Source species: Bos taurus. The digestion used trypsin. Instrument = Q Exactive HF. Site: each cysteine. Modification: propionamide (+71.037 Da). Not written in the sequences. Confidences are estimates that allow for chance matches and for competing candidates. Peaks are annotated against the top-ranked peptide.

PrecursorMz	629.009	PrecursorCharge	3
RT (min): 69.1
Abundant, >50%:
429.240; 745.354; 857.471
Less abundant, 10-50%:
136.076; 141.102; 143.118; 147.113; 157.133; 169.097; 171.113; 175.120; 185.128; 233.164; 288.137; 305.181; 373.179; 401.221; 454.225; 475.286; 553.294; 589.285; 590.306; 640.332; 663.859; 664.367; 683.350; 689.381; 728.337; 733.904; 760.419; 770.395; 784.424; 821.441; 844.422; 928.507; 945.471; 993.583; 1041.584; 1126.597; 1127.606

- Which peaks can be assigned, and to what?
  internal AP-CO: 141.10
internal AV-CO: 143.12
y1: 147.11
internal LA-CO: 157.13
internal AP: 169.10
internal AV: 171.11
internal LA: 185.13
b2: 288.14
y3: 305.18
b3: 401.22
y9^2: 429.24
internal PAVDA: 454.23
y5: 475.29
internal PAVDAV: 553.29
y7: 689.38
b6: 745.35
y8: 760.42
b7: 844.42
y9: 857.47
y10: 928.51
y11: 1041.58

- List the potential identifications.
  CIITNEVLAPAVDAVASK
Estimated confidence: high